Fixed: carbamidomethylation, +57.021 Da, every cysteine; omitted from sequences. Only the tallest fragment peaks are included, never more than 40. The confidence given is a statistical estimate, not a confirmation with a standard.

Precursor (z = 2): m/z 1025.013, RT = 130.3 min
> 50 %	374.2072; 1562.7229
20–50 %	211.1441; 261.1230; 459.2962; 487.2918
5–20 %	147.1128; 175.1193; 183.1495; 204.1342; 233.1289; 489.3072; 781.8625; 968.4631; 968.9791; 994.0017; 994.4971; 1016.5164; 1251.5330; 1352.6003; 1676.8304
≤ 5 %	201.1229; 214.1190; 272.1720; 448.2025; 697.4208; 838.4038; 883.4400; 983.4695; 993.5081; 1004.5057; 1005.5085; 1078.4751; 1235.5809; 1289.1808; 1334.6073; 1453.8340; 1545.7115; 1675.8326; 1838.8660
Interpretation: IPYLPITNFNQNWQ(+0.98)DGK (85%); else something unlisted (15%)
Mods: deamidation on Q14 | Elemental formula: C95H137N23O28 | Monoisotopic mass: 2048.0003 Da | Intensity explained: 75% | Source protein: Filamin-B (FLNB, O75369) | Location: 153-169 | Precursor neutral mass: 2048.011 Da
Ion assignments: 147.11 y1, 183.15 a2, 204.13 y2, 211.14 b2, 233.13 int. PY-CO, 261.12 int. PY, 374.21 b3, 448.20 y4, 459.30 a4, 487.29 b4, 697.42 b6, 781.86 y13(2+), 838.40 y14(2+), 968.46 y16(2+), 1251.53 y10, 1352.60 y11, 1545.71 y13-NH3, 1562.72 y13, 1838.87 y15

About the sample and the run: This sample is of Homo sapiens origin. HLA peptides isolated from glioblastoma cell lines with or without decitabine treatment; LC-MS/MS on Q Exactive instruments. Method used for fragmentation: HCD.